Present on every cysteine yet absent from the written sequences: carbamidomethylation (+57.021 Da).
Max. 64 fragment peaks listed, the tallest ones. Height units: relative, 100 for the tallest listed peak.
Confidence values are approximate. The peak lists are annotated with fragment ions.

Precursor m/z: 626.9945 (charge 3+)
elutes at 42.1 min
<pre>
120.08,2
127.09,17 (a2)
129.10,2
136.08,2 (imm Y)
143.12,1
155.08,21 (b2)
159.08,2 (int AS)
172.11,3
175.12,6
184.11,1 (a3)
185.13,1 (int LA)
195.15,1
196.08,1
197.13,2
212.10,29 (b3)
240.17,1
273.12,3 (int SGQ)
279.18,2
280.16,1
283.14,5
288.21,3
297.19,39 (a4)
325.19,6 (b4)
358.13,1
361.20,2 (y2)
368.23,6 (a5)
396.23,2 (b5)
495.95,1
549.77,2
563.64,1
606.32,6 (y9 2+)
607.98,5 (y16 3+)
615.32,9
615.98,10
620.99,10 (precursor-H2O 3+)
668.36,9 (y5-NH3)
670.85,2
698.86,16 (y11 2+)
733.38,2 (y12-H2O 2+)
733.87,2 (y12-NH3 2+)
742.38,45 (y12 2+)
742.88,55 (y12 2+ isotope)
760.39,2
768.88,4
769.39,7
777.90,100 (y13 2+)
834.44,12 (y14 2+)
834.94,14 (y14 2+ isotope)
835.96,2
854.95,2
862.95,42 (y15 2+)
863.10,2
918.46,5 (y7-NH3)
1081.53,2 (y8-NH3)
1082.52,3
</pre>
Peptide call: GPGLASGQLYSYPARRW
Reliability: almost certain, 99%
Molecular formula: C86H127N25O23
Monoisotopic mass: 1877.9537 Da
Precursor mass error: +4.3 ppm
Share of listed intensity explained: 85%
Bonds covered: 8 of 16
Protein: Zinc finger protein ubi-d4 (DPF2, Q92785)
Protein's organism: Homo sapiens
Residues whose order the peaks leave open: G7-Q8, L9-R15, R16-W17

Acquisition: Organism(s): Homo sapiens. Precursors were fragmented using HCD.